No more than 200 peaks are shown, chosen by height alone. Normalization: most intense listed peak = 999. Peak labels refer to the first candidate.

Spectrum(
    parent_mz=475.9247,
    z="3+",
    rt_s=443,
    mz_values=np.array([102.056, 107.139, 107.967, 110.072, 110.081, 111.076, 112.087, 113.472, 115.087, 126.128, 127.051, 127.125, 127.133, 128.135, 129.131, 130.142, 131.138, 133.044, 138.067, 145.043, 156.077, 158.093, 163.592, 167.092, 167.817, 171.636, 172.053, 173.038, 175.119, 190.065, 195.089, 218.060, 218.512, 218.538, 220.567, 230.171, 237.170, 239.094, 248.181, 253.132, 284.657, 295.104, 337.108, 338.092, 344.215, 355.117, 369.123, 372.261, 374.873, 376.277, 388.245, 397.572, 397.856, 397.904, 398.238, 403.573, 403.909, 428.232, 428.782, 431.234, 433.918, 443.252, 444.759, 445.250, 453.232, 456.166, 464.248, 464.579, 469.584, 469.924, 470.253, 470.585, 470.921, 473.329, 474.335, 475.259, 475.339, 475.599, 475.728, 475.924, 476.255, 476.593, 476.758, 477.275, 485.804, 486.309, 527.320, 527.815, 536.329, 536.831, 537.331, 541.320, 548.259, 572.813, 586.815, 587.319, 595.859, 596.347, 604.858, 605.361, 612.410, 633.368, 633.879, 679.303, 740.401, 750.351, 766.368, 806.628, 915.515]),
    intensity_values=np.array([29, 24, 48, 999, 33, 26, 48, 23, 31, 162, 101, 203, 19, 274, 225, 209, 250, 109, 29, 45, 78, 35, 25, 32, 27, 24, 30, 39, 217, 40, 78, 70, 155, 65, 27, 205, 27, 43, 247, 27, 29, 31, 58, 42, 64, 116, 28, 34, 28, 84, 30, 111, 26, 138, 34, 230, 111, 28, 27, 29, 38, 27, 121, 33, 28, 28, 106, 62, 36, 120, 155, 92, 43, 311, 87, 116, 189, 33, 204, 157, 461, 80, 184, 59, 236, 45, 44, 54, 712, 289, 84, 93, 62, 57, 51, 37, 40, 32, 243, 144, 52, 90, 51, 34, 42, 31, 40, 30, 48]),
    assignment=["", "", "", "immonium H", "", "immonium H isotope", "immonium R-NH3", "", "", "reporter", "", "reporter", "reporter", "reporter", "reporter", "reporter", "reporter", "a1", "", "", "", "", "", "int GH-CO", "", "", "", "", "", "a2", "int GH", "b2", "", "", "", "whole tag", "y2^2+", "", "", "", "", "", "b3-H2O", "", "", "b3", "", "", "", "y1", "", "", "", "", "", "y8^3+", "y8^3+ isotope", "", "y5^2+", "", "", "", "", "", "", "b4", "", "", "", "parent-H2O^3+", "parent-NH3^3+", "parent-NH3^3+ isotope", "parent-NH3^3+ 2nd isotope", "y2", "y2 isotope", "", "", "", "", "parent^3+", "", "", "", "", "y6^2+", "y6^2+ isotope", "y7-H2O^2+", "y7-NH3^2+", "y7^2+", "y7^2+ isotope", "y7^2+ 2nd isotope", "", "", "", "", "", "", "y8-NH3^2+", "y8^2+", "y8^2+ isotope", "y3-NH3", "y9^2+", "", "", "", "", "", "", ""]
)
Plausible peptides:
1. C(cam)GHTNNLRPK(tmt): 0.99
Modified residues: carbamidomethylation on C1 and a TMT 6/10/11-plex tag on K10
Molecular formula: C56[13C]4H101N20[15N]O17S
Theoretical neutral mass: 1424.7510 Da
Mass error: +0.9 ppm
Share of listed intensity explained: 60%
Cleavages seen: 7 of 9
Source protein: Ubiquitin-ribosomal protein eL40 fusion protein (Uba52, P62986)
Residues whose order the peaks leave open: N6-R8

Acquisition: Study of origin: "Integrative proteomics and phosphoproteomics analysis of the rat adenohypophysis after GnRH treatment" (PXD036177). Sample organism: Rattus norvegicus. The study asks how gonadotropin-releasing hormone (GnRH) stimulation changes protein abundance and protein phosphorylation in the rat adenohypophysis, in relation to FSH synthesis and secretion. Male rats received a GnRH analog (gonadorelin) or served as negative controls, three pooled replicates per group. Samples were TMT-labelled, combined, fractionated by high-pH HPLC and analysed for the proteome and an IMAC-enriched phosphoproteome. Conditions of this sample: material: adenohypophysis; multiplexed conditions: negative control and GnRH (gonadorelin) treated. Proteins were digested with trypsin. Instrument used: Q Exactive HF. Fragmentation used: HCD.